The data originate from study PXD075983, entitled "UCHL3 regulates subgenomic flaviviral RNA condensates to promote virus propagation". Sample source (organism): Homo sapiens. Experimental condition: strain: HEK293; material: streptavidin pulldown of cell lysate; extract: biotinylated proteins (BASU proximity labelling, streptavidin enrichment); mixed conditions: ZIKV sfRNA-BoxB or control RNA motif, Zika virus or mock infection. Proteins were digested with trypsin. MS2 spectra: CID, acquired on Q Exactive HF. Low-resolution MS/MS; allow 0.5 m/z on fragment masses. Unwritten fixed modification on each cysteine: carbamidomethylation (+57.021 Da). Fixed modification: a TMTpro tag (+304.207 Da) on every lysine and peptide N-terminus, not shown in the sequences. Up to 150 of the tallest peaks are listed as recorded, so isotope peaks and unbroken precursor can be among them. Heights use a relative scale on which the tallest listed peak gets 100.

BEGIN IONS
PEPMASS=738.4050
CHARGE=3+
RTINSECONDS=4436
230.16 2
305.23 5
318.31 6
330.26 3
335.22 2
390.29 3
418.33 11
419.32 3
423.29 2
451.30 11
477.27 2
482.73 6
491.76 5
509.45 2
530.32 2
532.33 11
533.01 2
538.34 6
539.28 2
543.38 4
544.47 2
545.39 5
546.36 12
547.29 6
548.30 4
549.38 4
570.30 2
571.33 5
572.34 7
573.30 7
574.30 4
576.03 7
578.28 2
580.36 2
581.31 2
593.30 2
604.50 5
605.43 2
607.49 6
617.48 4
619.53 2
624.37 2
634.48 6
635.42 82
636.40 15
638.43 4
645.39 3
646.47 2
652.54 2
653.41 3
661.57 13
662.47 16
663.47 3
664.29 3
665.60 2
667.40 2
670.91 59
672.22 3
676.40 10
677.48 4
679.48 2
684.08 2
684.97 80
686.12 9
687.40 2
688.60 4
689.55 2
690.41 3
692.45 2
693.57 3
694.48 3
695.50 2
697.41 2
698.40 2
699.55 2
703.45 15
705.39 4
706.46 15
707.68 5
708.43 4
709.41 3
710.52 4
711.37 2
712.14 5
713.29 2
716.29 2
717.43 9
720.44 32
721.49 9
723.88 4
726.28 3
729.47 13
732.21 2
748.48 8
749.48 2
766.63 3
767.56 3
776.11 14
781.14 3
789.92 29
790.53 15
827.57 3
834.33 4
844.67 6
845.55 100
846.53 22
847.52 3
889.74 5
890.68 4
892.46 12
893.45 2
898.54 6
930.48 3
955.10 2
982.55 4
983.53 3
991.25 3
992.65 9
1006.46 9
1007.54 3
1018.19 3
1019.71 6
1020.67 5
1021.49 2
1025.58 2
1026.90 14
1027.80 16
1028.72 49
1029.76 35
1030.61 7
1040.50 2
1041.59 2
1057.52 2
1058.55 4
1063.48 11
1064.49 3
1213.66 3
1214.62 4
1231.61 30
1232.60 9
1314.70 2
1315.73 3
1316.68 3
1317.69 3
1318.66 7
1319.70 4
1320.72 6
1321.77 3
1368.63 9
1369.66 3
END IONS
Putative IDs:
1. LQCGENGPAHPLPSK (prob. 99%)
PTMs: only the fixed ones
Calculated monoisotopic mass: 2212.1920 Da
Precursor mass error: +0.5 ppm
Backbone bonds with an ion: 12 of 14
Measured neutral mass: 2212.193 Da
Residues whose order the peaks leave open: G4-E5, P8-A9
Labelled peaks: a1 (390.29), b1 (418.33), b1 isotope (419.32), y1 (451.30), b7^2 (532.33), y2 (538.34), y2 isotope (539.28), b2 (546.36), b2 isotope (547.29), y3 (635.42), y3 isotope (636.40), y10^2 (661.57), b10^2 (684.97), b3 (706.46), y4 (748.48), y4 isotope (749.48), b12^2 (789.92), y5-H2O (827.57), y5 (845.55), y5 isotope (846.53), b5 (892.46), b5 isotope (893.45), y6 (982.55), y6 isotope (983.53), b6 (1006.46), b6 isotope (1007.54), b7 (1063.48), b7 isotope (1064.49), b9 (1231.61), b9 isotope (1232.60), b10 (1368.63), b10 isotope (1369.66)